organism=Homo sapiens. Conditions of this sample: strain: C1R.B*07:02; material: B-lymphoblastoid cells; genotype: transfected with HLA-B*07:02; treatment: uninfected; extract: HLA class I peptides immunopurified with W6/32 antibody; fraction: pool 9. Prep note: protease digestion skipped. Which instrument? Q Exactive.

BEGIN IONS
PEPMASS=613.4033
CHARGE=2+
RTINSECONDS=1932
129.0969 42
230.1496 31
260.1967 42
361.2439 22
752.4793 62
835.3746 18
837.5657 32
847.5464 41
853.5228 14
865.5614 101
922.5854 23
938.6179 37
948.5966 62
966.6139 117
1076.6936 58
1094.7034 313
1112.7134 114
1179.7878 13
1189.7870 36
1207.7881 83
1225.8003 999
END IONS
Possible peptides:
1. LPRSLGKLTKL - confident
Mods: none
Precursor mass error: +0.2 ppm
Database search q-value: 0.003
Protein: Protein scribble homolog (SCRIB, Q14160)
Observed mass: 1224.792 Da
Residues the ladder does not order: P2-K7
Marked peaks:
| m/z | ion |
|---|---|
| 260.1967 | y2+ |
| 361.2439 | y3+ |
| 1112.7134 | y10+ |
| 752.4793 | b7+ |
| 865.5614 | b8+ |
| 966.6139 | b9+ |
| 1094.7034 | b10+ |
| 847.5464 | b8-H2O+ |
| 948.5966 | b9-H2O+ |
| 1076.6936 | b10-H2O+ |
| 837.5657 | a8+ |
| 938.6179 | a9+ |
| 1225.8003 | precursor+ |
| 230.1496 | TK internal |